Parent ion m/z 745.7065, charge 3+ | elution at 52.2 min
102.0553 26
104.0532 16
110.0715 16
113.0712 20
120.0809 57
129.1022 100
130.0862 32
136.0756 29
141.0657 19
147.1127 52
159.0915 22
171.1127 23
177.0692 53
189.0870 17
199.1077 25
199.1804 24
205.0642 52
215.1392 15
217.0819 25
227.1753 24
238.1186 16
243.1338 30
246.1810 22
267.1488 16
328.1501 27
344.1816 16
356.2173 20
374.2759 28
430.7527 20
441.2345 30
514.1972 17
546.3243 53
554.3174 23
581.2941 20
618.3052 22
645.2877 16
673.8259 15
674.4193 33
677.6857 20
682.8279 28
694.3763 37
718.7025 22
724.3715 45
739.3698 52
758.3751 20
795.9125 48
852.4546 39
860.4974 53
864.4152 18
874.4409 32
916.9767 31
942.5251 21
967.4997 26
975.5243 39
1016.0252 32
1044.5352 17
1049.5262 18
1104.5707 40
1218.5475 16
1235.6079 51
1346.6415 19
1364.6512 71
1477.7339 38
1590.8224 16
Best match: M(ox)GPTELLIEMEDWKGDKVK
Confidence: 99%
Modifications: oxidation on M1
Molecular formula: C98H159N23O32S2
Theoretical neutral mass: 2234.0963 Da
Mass error: +0.6 ppm
Matched intensity: 84%
Backbone bonds with an ion: 17 of 18
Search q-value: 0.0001
Source protein: Fibrinogen beta chain (FGB, P02675)
Residues: 335-353
Stretches of unproven order: G15-D16
Peak assignments: 102.0553 immonium E, 104.0532 immonium M, 129.1022 y1-H2O+, 130.0862 y1-NH3+, 141.0657 b2-CH4SO+, 147.1127 y1+, 159.0915 immonium W, 171.1127 PT-CO internal, 177.0692 a2+, 199.1077 PT internal, 199.1804 LL-CO internal, 205.0642 b2+, 215.1392 EL-CO internal, 227.1753 LL internal, 238.1186 b3-CH4SO+, 243.1338 EL internal, 246.1810 y2+, 328.1501 PTE internal, 344.1816 TEL internal, 356.2173 ELL internal, 374.2759 y3+, 430.7527 y7++, 441.2345 PTEL internal, 514.1972 b5-H2O+, 546.3243 y5+, 554.3174 PTELL internal, 581.2941 b6-CH4SO+, 618.3052 y10++, 645.2877 b6+, 673.8259 y11-H2O++, 674.4193 y6+, 677.6857 y17+++, 682.8279 y11++, 694.3763 b7-CH4SO+, 724.3715 precursor-CH4SO+++, 739.3698 y12++, 758.3751 b7+, 795.9125 y13++, 852.4546 y14++, 860.4974 y7+, 916.9767 y15++, 967.4997 y16++, 975.5243 y8+, 1016.0252 y17++, 1044.5352 y18++, 1104.5707 y9+, 1235.6079 y10+, 1346.6415 y11-H2O+, 1364.6512 y11+, 1477.7339 y12+, 1590.8224 y13+

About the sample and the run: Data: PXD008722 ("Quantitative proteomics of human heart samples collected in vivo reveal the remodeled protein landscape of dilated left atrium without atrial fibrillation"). In terms of species, the sample is from Homo sapiens. Recorded for this sample: material: right atrium biopsy; clinical group: mitral valve regurgitation; fraction: 8. The digestion used trypsin. The instrument was Q Exactive, and the fragmentation method was HCD.